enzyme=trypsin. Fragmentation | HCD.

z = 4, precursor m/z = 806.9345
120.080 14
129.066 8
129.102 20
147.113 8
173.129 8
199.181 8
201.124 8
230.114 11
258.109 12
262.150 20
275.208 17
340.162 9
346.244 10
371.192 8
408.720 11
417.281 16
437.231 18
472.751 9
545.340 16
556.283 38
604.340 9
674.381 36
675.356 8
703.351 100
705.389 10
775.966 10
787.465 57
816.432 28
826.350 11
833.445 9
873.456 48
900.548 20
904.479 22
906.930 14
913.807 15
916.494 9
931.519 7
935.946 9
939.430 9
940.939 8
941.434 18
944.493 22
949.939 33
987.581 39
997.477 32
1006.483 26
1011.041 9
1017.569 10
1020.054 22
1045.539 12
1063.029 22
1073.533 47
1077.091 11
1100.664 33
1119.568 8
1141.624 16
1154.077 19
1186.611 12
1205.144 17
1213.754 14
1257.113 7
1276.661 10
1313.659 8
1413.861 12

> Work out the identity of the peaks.
147.113 y1 +K | 275.208 y2 +K | 346.244 y3 +A | 417.281 y4 +A | 545.340 y5 +Q | 674.381 y6 +E | 787.465 y7 +L | 900.548 y8 +I | 987.581 y9 +S | 1100.664 y10 +L | 1213.754 y11 +I | 1413.861 y13 +SI | 775.966 y14++ +H | 1020.054 y18++ | 1205.144 y22++ | 556.283 b5 | 703.351 b6 +F | 816.432 b7 +L | 408.720 b7++ | 873.456 b8 +G | 437.231 b8++ | 944.493 b9 +A | 472.751 b9++ | 1073.533 b10 +E | 1186.611 b11 +L | 949.939 b17++ | 1006.483 b18++ +I | 1063.029 b19++ +I | 1119.568 b20++ +L | 129.102 y1-H2O | 931.519 y17-NH3++ | 1011.041 y18-H2O++ | 940.939 b17-H2O++ | 941.434 b17-NH3++ | 997.477 b18-H2O++ | 1154.077 b21-H2O++ | 675.356 a6 | 916.494 a9 | 1045.539 a10 | 173.129 internal SI-CO | 201.124 internal SI | 258.109 internal QE | 371.192 internal LEQ | 120.080 immonium F

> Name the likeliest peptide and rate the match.
* [+43.0058]-GRVEAFLGAELC[+57.0215]QEAHSIILSILEQAAKK (confidence 0.99)
Looks chimeric with: GATQQILDEAERSLHDALC[+57.0215]VLAQTVKDSR [z=4] - 129.066 b2 | 230.114 b3 | 262.150 y2 | 604.340 y5 | 705.389 y6 | 833.445 y7 | 904.479 y8 | 1017.569 y9 | 1276.661 y11